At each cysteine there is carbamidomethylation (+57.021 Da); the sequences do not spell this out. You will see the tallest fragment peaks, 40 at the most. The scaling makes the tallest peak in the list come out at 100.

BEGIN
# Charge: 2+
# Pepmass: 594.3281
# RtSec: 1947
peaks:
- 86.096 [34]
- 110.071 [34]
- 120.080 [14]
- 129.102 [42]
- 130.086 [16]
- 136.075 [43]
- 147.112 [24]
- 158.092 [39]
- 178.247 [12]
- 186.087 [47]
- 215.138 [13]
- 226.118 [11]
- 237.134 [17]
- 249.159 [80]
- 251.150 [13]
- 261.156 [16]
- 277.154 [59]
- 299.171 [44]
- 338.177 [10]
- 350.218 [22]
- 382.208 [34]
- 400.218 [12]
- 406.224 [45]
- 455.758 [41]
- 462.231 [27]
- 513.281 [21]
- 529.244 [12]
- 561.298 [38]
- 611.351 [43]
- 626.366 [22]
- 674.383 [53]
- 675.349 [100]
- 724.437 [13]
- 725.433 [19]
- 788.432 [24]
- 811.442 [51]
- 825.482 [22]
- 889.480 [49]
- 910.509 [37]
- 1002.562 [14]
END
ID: YIVHLVSNNK picked at isotope +1 (probable, 90%)
Matched intensity: 60% | Cleavages seen: 7 of 9 | Neutral mass: 1186.642 Da (M+1 peak) | Stretches of unproven order: Y1-I2, S7-N8
Identified fragments:
* 147.112 = y1
* 261.156 = y2
* 462.231 = y4
* 561.298 = y5
* 674.383 = y6
* 811.442 = y7
* 406.224 = y7++
* 910.509 = y8
* 455.758 = y8++
* 277.154 = b2
* 513.281 = b4
* 626.366 = b5
* 725.433 = b6
* 129.102 = y1-H2O
* 130.086 = y1-NH3
* 249.159 = a2
* 237.134 = int VH
* 251.150 = int HL
* 350.218 = int IVH
* 86.096 = imm(L/I)
* 110.071 = imm(H)
* 136.075 = imm(Y)
Probable second peptide in the scan: NALTLPAM(ox)NVK (2+), giving b2 186.087, b3 299.171, b4 400.218, y6 675.349, y7 788.432, y8 889.480, y9 1002.562

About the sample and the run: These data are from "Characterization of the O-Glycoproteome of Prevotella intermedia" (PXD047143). Sample source (organism): Prevotella intermedia ATCC 25611 = DSM 20706. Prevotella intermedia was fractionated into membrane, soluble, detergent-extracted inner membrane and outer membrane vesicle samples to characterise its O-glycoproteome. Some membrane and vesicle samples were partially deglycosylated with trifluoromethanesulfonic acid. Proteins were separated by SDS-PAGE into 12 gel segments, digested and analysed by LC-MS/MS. Sample conditions: strain: ATCC 25611. Digestion enzyme: trypsin. Run on Orbitrap Fusion Lumos.